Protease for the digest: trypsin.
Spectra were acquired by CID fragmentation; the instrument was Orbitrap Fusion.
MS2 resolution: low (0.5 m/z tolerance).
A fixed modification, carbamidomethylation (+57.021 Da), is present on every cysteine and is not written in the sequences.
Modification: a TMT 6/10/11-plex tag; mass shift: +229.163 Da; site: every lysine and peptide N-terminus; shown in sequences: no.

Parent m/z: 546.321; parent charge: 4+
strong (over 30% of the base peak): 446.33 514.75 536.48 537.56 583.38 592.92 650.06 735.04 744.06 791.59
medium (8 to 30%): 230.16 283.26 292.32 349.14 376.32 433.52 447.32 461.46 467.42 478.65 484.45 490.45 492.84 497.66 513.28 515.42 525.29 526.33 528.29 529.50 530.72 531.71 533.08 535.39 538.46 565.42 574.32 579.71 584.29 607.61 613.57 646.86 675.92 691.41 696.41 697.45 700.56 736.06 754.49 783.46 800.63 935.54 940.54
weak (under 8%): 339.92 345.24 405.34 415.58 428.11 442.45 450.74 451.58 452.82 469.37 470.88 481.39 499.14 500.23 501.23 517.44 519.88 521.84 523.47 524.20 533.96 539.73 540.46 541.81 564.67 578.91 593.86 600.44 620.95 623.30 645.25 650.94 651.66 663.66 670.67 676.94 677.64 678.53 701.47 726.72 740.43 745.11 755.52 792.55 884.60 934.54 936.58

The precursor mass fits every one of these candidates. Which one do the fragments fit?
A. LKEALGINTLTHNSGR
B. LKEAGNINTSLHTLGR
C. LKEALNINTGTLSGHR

B; LKEAGNINTSLHTLGR.

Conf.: 99%
Matched peaks: 345.24: y3; 446.33: y4; 583.38: y5; 292.32: y5²⁺; 696.41: y6; 783.46: y7; 884.60: y8; 536.48: b6²⁺; 592.92: b7²⁺; 650.06: b8²⁺; 744.06: b10²⁺; 800.63: b11²⁺; 565.42: y5-H2O; 940.54: b5-NH3; 735.04: b10-H2O²⁺; 791.59: b11-H2O²⁺; 613.57: y11²⁺ or b13³⁺; 700.56: b2 or b9²⁺; 447.32: y4 13C; 584.29: y5 13C